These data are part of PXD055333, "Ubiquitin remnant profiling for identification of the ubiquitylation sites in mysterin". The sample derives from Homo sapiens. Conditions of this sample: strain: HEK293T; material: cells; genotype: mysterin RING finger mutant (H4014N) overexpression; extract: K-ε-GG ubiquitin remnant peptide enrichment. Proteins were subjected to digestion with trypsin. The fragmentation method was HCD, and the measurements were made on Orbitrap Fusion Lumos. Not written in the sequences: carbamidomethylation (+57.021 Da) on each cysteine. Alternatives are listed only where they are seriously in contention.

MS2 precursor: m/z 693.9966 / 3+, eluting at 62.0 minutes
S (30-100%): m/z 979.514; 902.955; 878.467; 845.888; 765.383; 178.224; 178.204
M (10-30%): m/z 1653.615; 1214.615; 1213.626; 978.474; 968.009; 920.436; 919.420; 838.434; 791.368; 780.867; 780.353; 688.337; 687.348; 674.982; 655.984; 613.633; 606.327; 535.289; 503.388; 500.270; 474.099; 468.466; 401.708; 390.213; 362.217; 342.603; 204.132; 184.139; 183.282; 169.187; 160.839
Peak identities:
mz,ion
765.383,y7
878.467,y8 +I
979.514,y9 +T
1213.626,y11 +PH
780.353,y14++ +ADC
845.888,y15++ +M
919.420,y16++ +F
390.213,b2 +K(+114.04)F
362.217,a2
Possible sequences:
- K(+114.04)FMADCPHTIGVEFGTR: 99%
Modified residues: a diglycine remnant of ubiquitin on K1 | Calculated monoisotopic mass: 2078.9666 Da | Precursor error: +0.7 ppm | Bonds covered: 7 of 16 | Measured neutral mass: 2078.968 Da